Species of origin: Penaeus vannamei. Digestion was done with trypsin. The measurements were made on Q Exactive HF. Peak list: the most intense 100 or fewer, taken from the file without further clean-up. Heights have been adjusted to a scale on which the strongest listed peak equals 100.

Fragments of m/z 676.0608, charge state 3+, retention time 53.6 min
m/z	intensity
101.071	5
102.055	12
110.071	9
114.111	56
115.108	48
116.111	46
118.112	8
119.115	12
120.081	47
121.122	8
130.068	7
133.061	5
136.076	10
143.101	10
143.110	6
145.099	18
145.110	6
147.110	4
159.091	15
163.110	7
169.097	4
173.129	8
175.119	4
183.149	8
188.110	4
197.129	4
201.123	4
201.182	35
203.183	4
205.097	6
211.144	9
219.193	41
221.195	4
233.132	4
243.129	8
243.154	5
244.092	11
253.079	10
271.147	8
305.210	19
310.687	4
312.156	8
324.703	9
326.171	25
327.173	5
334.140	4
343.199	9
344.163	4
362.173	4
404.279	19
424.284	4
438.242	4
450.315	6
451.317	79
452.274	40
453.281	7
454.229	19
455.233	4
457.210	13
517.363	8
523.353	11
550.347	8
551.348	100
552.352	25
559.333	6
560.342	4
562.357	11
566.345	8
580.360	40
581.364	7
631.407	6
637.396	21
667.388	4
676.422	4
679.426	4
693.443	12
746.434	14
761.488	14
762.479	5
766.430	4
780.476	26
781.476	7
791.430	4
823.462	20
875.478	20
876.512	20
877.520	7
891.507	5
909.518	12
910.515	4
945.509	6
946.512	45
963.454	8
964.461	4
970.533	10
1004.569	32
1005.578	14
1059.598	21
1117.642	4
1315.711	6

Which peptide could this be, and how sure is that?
{"(itraq8)-FVPLDQLESLEK(itraq8)": 0.99}

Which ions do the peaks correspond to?
451.317: y1; 580.360: y2; 693.443: y3; 780.476: y4; 909.518: y5; 551.348: b2; 761.488: b4; 876.512: b5; 1004.569: b6; 891.507: y5-H2O; 1315.711: b9-H2O; 424.284: a1; 523.353: a2; 326.171: int. PLD; 454.229: int. PLDQ; 101.071: Q immonium; 102.055: E immonium; 305.210: intact tag; 114.111: reporter ion; 115.108: reporter ion; 116.111: reporter ion; 118.112: reporter ion; 119.115: reporter ion; 121.122: reporter ion; 327.173: int. PLD 13C; 455.233: int. PLDQ 13C; 552.352: b2 13C; 581.364: y2 13C; 781.476: y4 13C; 877.520: b5 13C; 910.515: y5 13C; 1005.578: b6 13C

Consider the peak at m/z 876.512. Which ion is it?
The ion b5 accounts for m/z 876.512: the first 5 residues (FVPLD), charge 1+.

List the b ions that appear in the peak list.
b2, b4, b5 and b6.

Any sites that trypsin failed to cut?
No.

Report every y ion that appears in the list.
y1, y2, y3, y4 and y5.